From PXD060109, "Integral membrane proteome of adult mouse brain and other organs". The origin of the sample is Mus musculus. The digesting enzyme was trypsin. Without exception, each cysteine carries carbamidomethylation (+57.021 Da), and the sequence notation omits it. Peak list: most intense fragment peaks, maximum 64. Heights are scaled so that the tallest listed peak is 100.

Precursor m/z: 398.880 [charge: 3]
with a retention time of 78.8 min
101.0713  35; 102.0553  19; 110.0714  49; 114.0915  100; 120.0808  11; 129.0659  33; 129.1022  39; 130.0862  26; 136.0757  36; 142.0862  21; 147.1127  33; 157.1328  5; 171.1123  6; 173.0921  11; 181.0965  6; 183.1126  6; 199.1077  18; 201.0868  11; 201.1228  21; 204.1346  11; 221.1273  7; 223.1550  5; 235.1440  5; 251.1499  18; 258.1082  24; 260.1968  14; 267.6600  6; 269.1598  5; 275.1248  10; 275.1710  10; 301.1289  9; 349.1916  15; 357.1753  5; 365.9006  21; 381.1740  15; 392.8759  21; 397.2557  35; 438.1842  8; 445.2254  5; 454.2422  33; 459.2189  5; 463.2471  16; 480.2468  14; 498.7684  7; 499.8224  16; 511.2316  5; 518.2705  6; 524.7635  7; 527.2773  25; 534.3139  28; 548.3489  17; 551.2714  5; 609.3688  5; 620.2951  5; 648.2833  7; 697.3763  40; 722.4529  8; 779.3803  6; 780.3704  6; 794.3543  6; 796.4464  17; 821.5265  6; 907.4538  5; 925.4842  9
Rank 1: [+27.9949]-IGAEVYHHLK - 80%
Measured neutral mass: 1193.618 Da
Ions assigned:
114.0915: a1
110.0714: imm(H)
697.3763: y5
129.1022: y1-H2O
136.0757: imm(Y)
101.0713: internal-GA-CO
397.2557: y3
454.2422: y7-H2O^2+
129.0659: internal-GA
147.1127: y1
534.3139: y4
130.0862: y1-NH3
527.2773: y9^2+
258.1082: internal-GAE
392.8759: precursor-H2O^3+
142.0862: b1
102.0553: imm(E)
251.1499: internal-HL
199.1077: b2
796.4464: y6
463.2471: y7^2+
349.1916: y5^2+
381.1740: b4-H2O
480.2468: b5-H2O
260.1968: y2
201.0868: internal-AE
173.0921: internal-AE-CO
275.1248: internal-HH
925.4842: y7
301.1289: internal-YH
498.7684: y8^2+
524.7635: b9^2+
518.2705: y9-H2O^2+
267.6600: y4^2+
171.1123: a2
780.3704: b7-H2O
181.0965: b2-H2O
223.1550: internal-HL-CO
459.2189: b8-H2O^2+
551.2714: internal-YHHL
357.1753: internal-GAEV